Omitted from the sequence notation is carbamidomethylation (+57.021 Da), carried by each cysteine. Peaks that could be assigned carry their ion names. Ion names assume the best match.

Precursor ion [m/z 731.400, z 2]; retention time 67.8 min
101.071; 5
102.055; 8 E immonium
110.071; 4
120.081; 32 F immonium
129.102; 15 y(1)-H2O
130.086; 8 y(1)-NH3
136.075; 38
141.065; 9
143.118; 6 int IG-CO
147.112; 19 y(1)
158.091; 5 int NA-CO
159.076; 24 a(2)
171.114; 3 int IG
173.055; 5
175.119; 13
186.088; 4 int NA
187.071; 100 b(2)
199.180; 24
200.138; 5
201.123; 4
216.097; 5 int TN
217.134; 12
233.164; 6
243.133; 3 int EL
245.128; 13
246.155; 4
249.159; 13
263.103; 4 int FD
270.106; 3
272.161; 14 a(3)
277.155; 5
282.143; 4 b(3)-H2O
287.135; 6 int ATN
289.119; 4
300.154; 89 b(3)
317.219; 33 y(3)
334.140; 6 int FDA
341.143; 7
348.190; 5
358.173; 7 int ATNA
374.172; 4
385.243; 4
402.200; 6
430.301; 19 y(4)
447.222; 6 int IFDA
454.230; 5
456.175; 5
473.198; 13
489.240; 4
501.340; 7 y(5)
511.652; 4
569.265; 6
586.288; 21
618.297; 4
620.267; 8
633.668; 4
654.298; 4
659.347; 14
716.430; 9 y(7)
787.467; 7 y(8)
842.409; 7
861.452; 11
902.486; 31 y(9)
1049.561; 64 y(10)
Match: GELIFDATNAIGIK 0.99
Explained intensity: 64%
Bond coverage: 10 of 13
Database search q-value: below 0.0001
Measured neutral mass: 1460.785 Da
Order not fixed by the main ion series: G1-E2, T8-N9, G12-I13

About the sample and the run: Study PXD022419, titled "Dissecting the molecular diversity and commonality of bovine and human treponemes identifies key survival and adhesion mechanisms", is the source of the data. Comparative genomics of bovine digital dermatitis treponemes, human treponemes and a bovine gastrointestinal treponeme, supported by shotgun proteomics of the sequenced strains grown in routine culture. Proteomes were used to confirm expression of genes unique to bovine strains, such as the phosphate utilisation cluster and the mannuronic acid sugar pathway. Sample conditions: material: cell pellet. Proteins were digested with trypsin. Instrument used: Q Exactive.